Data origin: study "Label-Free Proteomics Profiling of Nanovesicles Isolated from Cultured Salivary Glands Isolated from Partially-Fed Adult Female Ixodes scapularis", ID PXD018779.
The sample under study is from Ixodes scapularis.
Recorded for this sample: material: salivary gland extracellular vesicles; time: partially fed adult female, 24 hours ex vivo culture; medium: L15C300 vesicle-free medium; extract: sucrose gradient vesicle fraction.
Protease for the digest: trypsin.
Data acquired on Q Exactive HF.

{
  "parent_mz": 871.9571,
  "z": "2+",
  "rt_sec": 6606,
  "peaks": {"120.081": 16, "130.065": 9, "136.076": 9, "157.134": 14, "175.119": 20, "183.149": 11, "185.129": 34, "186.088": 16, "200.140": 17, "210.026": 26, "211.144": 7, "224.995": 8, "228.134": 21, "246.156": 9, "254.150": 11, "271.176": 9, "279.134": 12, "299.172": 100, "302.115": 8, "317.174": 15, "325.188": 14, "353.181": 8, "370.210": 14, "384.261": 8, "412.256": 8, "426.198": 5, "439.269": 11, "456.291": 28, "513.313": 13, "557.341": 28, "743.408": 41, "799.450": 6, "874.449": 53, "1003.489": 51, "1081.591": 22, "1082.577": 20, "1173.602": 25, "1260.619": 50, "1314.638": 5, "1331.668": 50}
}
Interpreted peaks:
175.119 → y(1)+ +R
246.156 → y(2)+ +A
456.291 → y(4)+ +PI
557.341 → y(5)+ +T
743.408 → y(7)+ +GE
874.449 → y(8)+ +M
1003.489 → y(9)+ +E
1173.602 → y(11)+ +GL
1260.619 → y(12)+ +S
1331.668 → y(13)+ +A
185.129 → b(2)+ +IA
299.172 → b(3)+ +N
412.256 → b(4)+ +L
439.269 → y(4)-NH3+
1314.638 → y(13)-NH3+
157.134 → a(2)+
271.176 → a(3)+
384.261 → a(4)+
183.149 → int. PI-CO
186.088 → int. AN
200.140 → int. NL-CO
211.144 → int. PI
228.134 → int. NL
370.210 → int. ANLA
Sequence: IANLASGLEMGETPIAR [0.99]
Chemical formula: C74H127N21O25S
Cleavages seen: 12 of 16
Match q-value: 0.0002
Order not fixed by the main ion series: I1-A2, G7-L8, G11-E12, P14-I15